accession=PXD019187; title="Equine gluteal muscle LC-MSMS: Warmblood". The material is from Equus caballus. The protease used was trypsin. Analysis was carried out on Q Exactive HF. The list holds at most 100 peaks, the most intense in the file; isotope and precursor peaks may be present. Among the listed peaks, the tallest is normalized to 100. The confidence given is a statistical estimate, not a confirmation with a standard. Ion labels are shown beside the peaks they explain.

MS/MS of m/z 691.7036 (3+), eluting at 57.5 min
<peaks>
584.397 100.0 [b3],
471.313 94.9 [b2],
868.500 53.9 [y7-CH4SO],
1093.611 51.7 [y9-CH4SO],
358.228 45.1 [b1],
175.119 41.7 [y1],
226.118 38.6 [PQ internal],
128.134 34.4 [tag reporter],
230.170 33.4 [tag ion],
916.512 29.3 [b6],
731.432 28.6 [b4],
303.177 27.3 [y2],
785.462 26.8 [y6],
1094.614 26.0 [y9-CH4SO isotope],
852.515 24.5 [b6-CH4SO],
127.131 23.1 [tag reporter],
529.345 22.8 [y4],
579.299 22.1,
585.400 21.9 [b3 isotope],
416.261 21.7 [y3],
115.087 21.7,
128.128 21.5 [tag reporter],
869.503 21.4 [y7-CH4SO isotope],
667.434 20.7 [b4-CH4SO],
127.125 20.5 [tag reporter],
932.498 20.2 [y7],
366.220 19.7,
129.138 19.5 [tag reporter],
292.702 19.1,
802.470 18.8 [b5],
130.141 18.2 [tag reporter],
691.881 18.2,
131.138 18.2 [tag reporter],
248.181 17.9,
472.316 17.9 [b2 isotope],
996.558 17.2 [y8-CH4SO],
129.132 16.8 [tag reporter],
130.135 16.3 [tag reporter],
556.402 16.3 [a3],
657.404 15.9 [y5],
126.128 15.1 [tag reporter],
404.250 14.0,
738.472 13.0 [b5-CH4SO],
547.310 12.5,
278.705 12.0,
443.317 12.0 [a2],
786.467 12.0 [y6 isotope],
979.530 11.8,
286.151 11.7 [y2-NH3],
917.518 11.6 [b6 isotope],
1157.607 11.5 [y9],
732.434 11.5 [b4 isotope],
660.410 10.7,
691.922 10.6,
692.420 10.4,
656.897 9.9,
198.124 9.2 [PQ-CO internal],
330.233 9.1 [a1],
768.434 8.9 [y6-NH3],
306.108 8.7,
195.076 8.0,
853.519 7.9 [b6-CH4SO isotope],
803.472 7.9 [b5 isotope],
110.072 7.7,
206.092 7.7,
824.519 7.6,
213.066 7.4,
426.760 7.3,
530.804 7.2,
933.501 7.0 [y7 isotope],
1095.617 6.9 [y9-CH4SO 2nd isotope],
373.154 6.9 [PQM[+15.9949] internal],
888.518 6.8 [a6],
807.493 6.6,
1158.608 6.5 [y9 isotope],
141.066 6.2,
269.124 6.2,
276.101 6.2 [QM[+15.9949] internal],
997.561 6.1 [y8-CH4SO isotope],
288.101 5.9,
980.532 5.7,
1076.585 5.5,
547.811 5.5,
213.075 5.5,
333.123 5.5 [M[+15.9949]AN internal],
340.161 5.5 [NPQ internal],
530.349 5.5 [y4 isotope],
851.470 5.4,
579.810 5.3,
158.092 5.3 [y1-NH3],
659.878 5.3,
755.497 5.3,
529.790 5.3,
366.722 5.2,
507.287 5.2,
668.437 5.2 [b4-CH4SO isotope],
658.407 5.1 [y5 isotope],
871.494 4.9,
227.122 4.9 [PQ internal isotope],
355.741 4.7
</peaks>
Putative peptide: [+229.1629]-QLIM[+15.9949]ANPQM[+15.9949]QQLIQR
Confidence: 0.99
Also possible: -
Modified residues: a TMT 6/10/11-plex tag on the N-terminus, oxidation on M4 and oxidation on M9
Elemental formula: C85[13C]4H154N25[15N]O26S2
Monoisotopic mass: 2072.1074 Da
Error: -8.9 ppm
Share of listed intensity explained: 77%
Bond coverage: 13 of 14
Order taken from the database: P7-Q8